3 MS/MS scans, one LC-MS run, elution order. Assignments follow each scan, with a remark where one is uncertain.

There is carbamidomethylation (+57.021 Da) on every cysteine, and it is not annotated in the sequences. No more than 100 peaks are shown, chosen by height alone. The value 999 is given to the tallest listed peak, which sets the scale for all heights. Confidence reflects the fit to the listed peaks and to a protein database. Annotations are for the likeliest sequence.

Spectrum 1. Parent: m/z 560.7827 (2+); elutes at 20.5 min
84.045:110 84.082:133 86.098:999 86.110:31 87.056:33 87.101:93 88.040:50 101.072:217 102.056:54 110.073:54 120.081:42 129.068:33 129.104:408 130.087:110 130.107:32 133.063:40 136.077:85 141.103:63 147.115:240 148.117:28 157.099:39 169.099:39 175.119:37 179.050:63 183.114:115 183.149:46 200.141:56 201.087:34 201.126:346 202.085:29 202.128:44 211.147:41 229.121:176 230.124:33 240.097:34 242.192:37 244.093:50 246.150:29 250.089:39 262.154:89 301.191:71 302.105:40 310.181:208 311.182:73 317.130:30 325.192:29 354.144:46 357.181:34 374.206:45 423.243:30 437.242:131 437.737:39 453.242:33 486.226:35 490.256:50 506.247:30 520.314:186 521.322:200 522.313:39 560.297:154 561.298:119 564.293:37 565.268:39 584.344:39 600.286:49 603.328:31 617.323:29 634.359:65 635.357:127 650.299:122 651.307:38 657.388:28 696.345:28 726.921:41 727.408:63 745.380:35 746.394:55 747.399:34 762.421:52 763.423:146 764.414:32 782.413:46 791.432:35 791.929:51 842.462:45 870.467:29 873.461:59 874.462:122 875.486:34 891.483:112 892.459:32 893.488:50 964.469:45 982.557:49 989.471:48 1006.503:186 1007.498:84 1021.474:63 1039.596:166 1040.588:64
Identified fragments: y1 (175.119); y2 (262.154); y4 (490.256); y5 (650.299); y8 (964.469); y9 (1021.474); b2 (157.099); y6-H2O (745.380); b5-H2O (453.242); a2 (129.104); immonium L/I (86.098); immonium N (87.056); immonium D (88.040); immonium L/I M+1 (87.101); a2 M+1 (130.107); y5 M+1 (651.307)
Match: VGSNLCLDSR
Match probability: 70%
Alternative assignments: none found

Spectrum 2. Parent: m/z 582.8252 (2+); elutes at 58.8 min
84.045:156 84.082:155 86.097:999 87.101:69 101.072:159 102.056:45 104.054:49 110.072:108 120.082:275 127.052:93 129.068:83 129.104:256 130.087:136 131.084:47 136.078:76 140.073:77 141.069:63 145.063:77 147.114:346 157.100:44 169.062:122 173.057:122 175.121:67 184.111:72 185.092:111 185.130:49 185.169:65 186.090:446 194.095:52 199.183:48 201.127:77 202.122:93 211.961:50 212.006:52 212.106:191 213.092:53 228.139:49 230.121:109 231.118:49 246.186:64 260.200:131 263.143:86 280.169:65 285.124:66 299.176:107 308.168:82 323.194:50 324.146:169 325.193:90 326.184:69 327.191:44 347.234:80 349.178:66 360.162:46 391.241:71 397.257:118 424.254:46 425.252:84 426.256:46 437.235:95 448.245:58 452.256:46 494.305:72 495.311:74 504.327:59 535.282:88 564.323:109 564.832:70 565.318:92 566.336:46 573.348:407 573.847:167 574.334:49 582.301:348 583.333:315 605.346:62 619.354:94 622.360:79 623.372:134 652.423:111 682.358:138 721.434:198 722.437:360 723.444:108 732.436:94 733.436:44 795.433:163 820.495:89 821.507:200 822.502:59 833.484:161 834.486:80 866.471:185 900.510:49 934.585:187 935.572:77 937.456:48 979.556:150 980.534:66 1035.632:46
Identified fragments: y1 (147.114); y3 (349.178); y4 (448.245); y5 (535.282); y7 (795.433); y8 (866.471); y9 (979.556); b2 (186.090); b3 (299.176); y1-H2O (129.104); y1-NH3 (130.087); b2-NH3 (169.062); immonium Q-NH3 (84.045); immonium K-NH3 (84.082); immonium L/I (86.097); immonium Q (101.072); immonium F (120.082); immonium L/I M+1 (87.101)
Match: GQLALFSVSDK
Match probability: 99%
Alternative assignments: none found
Formula: C52H85N13O17

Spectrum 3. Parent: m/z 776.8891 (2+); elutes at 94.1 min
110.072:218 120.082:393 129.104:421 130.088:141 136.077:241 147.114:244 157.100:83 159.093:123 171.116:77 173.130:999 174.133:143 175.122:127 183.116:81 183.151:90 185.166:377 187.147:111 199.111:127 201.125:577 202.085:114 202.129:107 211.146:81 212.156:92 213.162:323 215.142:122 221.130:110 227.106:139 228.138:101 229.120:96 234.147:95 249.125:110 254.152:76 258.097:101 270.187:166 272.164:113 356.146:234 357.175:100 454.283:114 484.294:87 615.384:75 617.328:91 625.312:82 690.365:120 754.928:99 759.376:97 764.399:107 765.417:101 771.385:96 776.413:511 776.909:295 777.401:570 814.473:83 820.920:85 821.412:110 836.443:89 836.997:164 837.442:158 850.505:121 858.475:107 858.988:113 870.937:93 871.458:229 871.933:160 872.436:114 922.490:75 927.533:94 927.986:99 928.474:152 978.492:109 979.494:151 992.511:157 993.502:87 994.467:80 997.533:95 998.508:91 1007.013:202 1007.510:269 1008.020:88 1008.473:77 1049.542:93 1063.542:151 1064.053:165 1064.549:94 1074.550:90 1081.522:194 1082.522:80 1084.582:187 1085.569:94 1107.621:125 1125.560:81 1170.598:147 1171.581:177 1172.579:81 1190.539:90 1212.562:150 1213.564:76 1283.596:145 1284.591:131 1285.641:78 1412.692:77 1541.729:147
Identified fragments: y1 (147.114); y2 (234.147); y8 (994.467); y9 (1081.522); y10 (1212.562); y11 (1283.596); b2 (157.100); b3 (270.187); y1-NH3 (130.088); b11-H2O (1170.598); b11-NH3 (1171.581); a2 (129.104); y9 M+1 (1082.522); b11-NH3 M+1 (1172.579); y10 M+1 (1213.564); y11 M+1 (1284.591)
Match: GVLAMSCINELMSK
Match probability: 90%
Alternative assignments: none found
Formula: C64H113N17O21S3

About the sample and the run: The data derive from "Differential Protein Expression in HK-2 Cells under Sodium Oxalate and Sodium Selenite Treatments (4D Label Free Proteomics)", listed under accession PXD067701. Biological source: Homo sapiens. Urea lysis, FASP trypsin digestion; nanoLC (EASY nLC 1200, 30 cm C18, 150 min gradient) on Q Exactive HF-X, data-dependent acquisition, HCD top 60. Experimental condition: strain: HK-2; material: cells. Proteolytic enzyme: trypsin. MS2 fragmentation method: HCD.